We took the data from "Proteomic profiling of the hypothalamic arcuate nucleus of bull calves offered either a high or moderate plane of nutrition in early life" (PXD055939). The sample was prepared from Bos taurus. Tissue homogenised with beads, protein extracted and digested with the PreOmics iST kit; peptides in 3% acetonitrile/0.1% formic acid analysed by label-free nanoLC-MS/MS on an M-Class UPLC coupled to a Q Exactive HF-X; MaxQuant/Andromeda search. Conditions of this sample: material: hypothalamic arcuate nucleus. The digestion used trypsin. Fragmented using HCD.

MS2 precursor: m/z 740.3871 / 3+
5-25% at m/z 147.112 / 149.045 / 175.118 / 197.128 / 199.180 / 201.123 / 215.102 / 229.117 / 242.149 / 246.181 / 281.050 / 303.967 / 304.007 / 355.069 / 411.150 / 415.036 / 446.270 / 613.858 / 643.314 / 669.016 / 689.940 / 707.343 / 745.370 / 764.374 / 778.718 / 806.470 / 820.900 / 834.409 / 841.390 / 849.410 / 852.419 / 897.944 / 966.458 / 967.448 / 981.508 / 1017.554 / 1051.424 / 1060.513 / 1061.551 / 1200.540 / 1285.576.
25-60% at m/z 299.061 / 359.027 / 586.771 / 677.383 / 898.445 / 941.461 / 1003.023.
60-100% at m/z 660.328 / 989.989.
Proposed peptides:
1. VDSGYRVHEELQNLGLYVK, probability 99%
Matched intensity: 20%; Bond coverage: 9 of 18; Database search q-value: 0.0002; Protein: Neutral alpha-glucosidase AB (GANAB, F1N6Y1); Residues: 495-513; Species: Bos taurus; Stretches of unproven order: V1-D2, S3-E10, L16-Y17
Identified fragments: y1 at 147.112 | y2 at 246.181 | y7 at 806.470 | y17^2 at 1003.023 | y17^3 at 669.016 | b2 at 215.102 | b10^2 at 586.771 | b11^2 at 643.314 | b12^2 at 707.343 | b13^2 at 764.374 | b14^2 at 820.900 | b15^2 at 849.410